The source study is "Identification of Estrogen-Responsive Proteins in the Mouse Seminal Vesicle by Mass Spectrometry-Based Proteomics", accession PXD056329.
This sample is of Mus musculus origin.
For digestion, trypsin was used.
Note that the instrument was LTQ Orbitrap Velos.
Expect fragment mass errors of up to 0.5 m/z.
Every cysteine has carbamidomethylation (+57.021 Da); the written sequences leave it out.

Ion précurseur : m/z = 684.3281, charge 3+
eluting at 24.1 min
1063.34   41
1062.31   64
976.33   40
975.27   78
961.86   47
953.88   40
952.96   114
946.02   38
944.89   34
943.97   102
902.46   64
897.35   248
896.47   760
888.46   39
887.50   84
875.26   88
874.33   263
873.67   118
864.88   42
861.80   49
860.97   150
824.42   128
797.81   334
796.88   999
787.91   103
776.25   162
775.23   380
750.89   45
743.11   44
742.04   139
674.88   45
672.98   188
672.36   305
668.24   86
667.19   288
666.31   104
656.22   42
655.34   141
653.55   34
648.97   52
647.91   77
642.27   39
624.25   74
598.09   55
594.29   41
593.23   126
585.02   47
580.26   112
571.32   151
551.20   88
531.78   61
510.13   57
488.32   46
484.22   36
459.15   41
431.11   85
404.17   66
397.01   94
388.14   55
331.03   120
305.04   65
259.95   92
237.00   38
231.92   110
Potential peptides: {"CVAKPGESCSTVSHFVGTK": "confident"}
Calculated monoisotopic mass: 2049.9612 Da
Error: +0.6 ppm
From protein: Prostate and testis expressed protein 4 (Pate4, Q09098)
Residues: 44-62
Order not fixed by the main ion series: P5-E7, S8-C9, S13-H14
Peak identities:
231.92: a2
259.95: b2
305.04: y3
331.03: b3
388.14: y7(2+)
404.17: y4
431.11: a4 or y12-H2O(3+)
459.15: b4
488.32: y9(2+)
551.20: y5
580.26: b11-H2O(2+)
655.34: y12(2+)
742.04: b7 or b14-H2O(2+)
750.89: b14(2+)
775.23: y7
776.25: y7 iso1
787.91: y15-H2O(2+)
796.88: y15(2+)
824.42: b15(2+)
860.97: y16(2+)
873.67: b16(2+)
874.33: y8
875.26: y8 iso1
887.50: y17-H2O(2+)
896.47: y17(2+)
902.46: b17(2+)
943.97: b18-H2O(2+)
946.02: y18(2+)
952.96: b18(2+)
975.27: y9
976.33: y9 iso1
1062.31: y10
1063.34: y10 iso1